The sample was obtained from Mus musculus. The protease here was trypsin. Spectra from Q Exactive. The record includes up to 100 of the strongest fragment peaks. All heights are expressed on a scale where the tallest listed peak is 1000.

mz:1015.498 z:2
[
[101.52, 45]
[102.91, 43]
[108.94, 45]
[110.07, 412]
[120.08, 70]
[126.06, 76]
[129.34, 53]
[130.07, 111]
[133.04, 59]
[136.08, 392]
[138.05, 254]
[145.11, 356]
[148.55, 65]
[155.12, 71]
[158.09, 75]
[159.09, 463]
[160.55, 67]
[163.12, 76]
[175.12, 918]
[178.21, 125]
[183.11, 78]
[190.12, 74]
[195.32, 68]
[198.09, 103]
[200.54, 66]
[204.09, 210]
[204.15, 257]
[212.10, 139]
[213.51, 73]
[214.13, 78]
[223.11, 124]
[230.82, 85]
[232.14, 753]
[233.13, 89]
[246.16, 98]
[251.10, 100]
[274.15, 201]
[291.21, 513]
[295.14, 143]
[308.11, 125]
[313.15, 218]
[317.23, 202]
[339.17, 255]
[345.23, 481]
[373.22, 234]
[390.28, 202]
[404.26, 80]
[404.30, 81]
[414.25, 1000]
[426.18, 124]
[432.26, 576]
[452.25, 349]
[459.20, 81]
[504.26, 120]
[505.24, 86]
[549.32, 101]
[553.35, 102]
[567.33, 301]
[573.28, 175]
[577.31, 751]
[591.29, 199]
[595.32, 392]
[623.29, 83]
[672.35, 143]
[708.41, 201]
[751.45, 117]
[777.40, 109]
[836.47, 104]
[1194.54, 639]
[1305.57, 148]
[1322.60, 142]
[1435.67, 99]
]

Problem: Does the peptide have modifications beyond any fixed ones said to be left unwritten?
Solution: Yep: an iTRAQ 4-plex tag on the N-terminus and carbamidomethylation on C11.

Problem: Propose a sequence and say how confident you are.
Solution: [iTRAQ4plex]-SISYIQPNTVC[Carbamidomethyl]FWDR (prob. 99%)

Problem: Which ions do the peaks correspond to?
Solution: 120.08 is immonium F | 133.04 is immonium C(cam) | 136.08 is immonium Y | 145.11 is intact tag | 158.09 is y1-17 | 159.09 is immonium W | 175.12 is y1 | 204.15 is a1 | 212.10 is int(PN) | 223.11 is int(SY-28) | 232.14 is b1 | 251.10 is int(SY) | 295.14 is int(PNT-18) | 308.11 is int(C[Carbamidomethyl]F) | 313.15 is int(PNT) | 317.23 is a2 | 345.23 is b2 | 404.26 is a3 | 414.25 is b3-18 | 432.26 is b3 | 459.20 is y3-17 | 567.33 is a4 | 577.31 is b4-18 | 595.32 is b4 | 623.29 is y4 | 708.41 is b5 | 836.47 is b6 | 1194.54 is y9 | 1305.57 is y10-17 | 1322.60 is y10 | 1435.67 is y11

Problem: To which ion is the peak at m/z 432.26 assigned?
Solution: At m/z 432.26: b3, corresponding to the first 3 residues (SIS), charge 1+.